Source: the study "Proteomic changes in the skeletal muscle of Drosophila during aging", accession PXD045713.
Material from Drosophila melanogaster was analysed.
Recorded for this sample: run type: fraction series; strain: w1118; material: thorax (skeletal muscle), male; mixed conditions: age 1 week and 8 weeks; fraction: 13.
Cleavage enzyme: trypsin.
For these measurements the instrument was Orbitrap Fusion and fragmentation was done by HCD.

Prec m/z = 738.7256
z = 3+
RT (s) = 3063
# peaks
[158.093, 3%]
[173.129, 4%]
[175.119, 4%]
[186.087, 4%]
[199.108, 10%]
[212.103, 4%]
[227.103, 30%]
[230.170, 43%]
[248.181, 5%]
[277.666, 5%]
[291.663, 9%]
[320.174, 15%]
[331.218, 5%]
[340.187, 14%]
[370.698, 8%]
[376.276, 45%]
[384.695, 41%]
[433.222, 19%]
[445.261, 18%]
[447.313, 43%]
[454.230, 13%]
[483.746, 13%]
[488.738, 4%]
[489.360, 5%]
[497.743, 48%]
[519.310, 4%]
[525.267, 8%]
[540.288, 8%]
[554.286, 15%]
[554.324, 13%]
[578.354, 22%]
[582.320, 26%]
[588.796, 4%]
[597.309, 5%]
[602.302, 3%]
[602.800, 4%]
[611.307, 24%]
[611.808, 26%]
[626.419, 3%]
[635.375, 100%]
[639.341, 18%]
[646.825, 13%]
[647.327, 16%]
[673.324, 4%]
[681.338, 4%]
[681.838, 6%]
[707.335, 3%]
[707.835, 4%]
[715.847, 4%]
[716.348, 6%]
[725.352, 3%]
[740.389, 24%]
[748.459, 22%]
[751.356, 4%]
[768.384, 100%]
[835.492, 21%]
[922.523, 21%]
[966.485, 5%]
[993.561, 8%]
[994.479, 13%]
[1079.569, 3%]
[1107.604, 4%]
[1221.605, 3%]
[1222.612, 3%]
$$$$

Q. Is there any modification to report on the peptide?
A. Yes. Reportable: a TMT 6/10/11-plex tag on the N-terminus and a TMT 6/10/11-plex tag on K17.

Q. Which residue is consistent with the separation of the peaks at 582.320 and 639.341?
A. A residue mass of 57.021, that of glycine (G), matches the observed gap of 57.021.

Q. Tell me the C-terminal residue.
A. Lysine [K].

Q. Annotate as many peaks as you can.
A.
- 376.28: y1
- 447.31: y2
- 578.35: y3
- 635.38: y4
- 748.46: y5
- 835.49: y6
- 922.52: y7
- 993.56: y8
- 1107.60: y9
- 331.22: b1
- 445.26: b2
- 582.32: b3
- 291.66: b3^2
- 639.34: b4
- 320.17: b4^2
- 768.38: b5
- 384.70: b5^2
- 433.22: b6^2
- 994.48: b7
- 497.74: b7^2
- 554.29: b8^2
- 1221.61: b9
- 611.31: b9^2
- 646.83: b10^2
- 751.36: b5-NH3
- 488.74: b7-H2O^2
- 602.30: b9-H2O^2
- 602.80: b9-NH3^2
- 681.34: b11-H2O^2
- 554.32: a3
- 740.39: a5
- 966.49: a7
- 158.09: internal-NA-CO
- 186.09: internal-NA
- 199.11: internal-EP-CO
- 227.10: internal-EP
- 340.19: internal-PEL
- 454.23: internal-PELN
- 525.27: internal-PELNA
- 230.17: tag ion
- 611.81: b9^2+i
- 647.33: b10^2+i
- 681.84: b11-H2O^2+i
- 1222.61: b9+i

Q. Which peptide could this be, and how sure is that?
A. {"(+229.16)-TNHGEPELNASSIGMAK(+229.16)": "99%"}

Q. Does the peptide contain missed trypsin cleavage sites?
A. No, none.